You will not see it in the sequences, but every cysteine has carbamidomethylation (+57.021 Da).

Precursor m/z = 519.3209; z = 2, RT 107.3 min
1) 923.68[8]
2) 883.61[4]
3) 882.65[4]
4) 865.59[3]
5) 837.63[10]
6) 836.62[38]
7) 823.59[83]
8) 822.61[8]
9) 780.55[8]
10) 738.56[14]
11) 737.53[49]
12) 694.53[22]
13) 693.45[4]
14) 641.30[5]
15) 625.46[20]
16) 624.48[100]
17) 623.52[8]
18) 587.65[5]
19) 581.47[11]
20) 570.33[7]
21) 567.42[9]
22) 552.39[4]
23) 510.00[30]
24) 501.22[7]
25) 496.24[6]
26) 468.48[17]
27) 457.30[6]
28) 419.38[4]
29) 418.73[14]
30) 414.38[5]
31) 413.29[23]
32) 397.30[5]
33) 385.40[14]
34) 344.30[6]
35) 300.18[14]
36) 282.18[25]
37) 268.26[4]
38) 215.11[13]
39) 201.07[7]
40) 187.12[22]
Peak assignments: 268.26 is y2 +LK(+8.01), 397.30 is y3 +E, 468.48 is y4 +A, 581.47 is y5 +L, 694.53 is y6 +L, 823.59 is y7 +E, 215.11 is b2 +TL, 344.30 is b3 +E, 457.30 is b4 +L, 570.33 is b5 +L, 641.30 is b6 +A, 883.61 is b8 +EL, 552.39 is b5-H2O, 623.52 is b6-H2O, 865.59 is b8-H2O, 187.12 is a2, 510.00 is precursor-H2O^2+
Peptide: TLELLAELK(+8.01)
Reliability: 99%
Not ruled out: none found
Elemental formula: C41[13C]6H84N8[15N]2O15
Calculated mass: 1036.6260 Da
Backbone bonds with an ion: 7 of 8
Source protein: Iron uptake regulatory protein (NWMN_1406, A0A0H3KGM3)
Protein positions: 62-70
Residues whose order the peaks leave open: T1-L2

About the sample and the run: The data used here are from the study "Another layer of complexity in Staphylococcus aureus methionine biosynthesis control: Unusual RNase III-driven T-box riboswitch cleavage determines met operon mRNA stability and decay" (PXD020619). The biological material was derived from Staphylococcus aureus subsp. aureus str. Newman. Digestion protease: trypsin. Fragmented by CID. Fragments were measured at unit resolution, so match them within 0.5 m/z.